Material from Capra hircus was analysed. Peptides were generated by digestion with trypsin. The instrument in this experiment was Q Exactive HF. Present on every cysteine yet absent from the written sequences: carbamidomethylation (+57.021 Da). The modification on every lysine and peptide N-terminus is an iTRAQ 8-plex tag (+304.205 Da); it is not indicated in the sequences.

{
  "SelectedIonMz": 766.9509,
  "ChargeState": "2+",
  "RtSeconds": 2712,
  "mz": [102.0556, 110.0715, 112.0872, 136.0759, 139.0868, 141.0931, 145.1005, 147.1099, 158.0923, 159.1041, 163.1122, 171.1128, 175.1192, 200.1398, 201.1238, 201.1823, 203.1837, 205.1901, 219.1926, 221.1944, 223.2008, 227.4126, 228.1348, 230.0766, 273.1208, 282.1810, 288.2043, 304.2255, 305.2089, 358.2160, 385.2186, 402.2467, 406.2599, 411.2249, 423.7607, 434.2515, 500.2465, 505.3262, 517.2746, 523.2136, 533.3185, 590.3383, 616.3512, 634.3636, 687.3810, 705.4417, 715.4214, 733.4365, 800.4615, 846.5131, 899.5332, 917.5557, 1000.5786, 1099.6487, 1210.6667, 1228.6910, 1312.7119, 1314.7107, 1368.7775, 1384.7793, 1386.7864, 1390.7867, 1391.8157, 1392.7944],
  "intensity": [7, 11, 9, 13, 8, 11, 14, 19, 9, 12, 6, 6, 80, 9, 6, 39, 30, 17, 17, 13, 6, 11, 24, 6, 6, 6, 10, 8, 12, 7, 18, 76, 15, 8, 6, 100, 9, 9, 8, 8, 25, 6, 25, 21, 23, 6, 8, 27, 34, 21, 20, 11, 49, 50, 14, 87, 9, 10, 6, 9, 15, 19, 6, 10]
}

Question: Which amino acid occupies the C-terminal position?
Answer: That is arginine (R).

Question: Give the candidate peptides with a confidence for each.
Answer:
- EVTVLAVDNIR	very high

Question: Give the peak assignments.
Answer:
ion	m/z
y1	175.1192
y2	288.2043
y3	402.2467
y4	517.2746
y5	616.3512
y6	687.3810
y7	800.4615
y8	899.5332
y9	1000.5786
y10	1099.6487
b1	434.2515
b2	533.3185
b3	634.3636
b4	733.4365
b5	846.5131
b6	917.5557
y1-NH3	158.0923
y3-NH3	385.2186
y4-NH3	500.2465
b4-H2O	715.4214
b9-NH3	1228.6910
a1	406.2599
a2	505.3262
a4	705.4417
AV internal	171.1128
NI-CO internal	200.1398
VT internal	201.1238
NI internal	228.1348
DN internal	230.0766
immonium E	102.0556
immonium R-NH3	112.0872

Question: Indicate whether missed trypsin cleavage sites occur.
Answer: There are none.

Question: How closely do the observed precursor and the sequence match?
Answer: With a calculated m/z of 766.9511, the error comes to -0.3 ppm.

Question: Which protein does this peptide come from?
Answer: Apoptotic protease-activating factor 1 (A0A8C2NK74), residues 934 to 944 (shared; other genes: 4).

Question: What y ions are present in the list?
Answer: y1, y2, y3, y4, y5, y6, y7, y8, y9 and y10.